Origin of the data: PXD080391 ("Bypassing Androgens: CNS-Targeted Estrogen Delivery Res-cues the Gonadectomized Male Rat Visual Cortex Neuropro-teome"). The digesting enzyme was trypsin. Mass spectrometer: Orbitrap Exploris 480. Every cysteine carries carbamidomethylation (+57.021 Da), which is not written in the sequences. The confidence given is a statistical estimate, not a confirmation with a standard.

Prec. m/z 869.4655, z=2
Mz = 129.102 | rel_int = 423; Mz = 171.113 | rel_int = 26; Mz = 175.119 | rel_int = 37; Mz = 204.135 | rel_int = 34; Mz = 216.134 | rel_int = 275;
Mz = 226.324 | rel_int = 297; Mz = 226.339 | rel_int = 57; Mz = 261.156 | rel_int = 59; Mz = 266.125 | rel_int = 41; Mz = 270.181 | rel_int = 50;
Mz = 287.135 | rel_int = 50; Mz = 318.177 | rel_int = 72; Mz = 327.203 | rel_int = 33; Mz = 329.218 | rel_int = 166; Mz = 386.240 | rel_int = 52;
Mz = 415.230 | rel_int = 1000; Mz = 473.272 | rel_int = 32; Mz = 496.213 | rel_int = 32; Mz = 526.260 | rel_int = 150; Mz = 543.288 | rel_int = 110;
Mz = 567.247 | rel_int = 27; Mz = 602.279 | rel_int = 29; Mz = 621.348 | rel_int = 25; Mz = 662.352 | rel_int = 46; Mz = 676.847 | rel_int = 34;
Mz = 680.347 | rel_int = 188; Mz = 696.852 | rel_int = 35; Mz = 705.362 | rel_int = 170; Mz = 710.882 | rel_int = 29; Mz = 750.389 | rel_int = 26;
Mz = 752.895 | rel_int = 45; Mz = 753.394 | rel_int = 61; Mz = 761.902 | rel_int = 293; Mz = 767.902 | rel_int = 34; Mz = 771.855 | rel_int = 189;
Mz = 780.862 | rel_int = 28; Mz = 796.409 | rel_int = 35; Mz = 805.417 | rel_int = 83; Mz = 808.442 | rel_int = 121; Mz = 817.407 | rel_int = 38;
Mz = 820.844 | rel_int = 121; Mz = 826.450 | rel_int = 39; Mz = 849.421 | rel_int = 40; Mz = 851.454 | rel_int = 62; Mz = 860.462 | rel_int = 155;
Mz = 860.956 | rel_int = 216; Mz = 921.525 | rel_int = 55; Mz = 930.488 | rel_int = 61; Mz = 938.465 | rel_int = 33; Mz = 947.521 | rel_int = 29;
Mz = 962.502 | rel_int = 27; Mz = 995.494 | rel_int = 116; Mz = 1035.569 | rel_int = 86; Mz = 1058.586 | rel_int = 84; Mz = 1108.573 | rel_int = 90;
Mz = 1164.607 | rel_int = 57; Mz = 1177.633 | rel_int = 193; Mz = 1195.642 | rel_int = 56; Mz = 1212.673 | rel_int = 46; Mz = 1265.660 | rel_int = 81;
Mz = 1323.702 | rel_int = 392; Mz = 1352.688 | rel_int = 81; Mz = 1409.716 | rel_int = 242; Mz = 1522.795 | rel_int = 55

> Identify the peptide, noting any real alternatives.
SKIGSTENLKHQPGGGK
Confidence: firm
Runners-up: n/a

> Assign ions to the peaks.
y1-H2O 129.102; int. IG 171.113; y2 204.135; b2 216.134; y3 261.156; int. HQ 266.125; y4 318.177; b3 329.218; b4 386.240; y5 415.230; b5 473.272; y6-NH3 526.260; y6 543.288; b12²⁺ 662.352; y13²⁺ 676.847; y7 680.347; y14-NH3²⁺ 696.852; y14²⁺ 705.362; b13²⁺ 710.882; y15-H2O²⁺ 752.895; y15-NH3²⁺ 753.394; y15²⁺ 761.902; b15²⁺ 767.902; b16²⁺ 796.409; y8 808.442; b8 817.407; parent-H2O²⁺ 860.462; parent-NH3²⁺ 860.956; y9 921.525; b9 930.488; y10 1035.569; b10 1058.586; y11 1164.607; b11-H2O 1177.633; b11 1195.642; y12 1265.660; b12 1323.702; y13 1352.688; y14 1409.716; y15 1522.795

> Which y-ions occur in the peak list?
y2, y3, y4, y5, y6, y7, y8, y9, y10, y11, y12, y13, y14 and y15.

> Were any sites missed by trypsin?
2, after K2 and K10.

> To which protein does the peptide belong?
Microtubule-associated protein tau (Mapt, P19332), residues 569 to 585 (other genes whose proteins hold it: 1).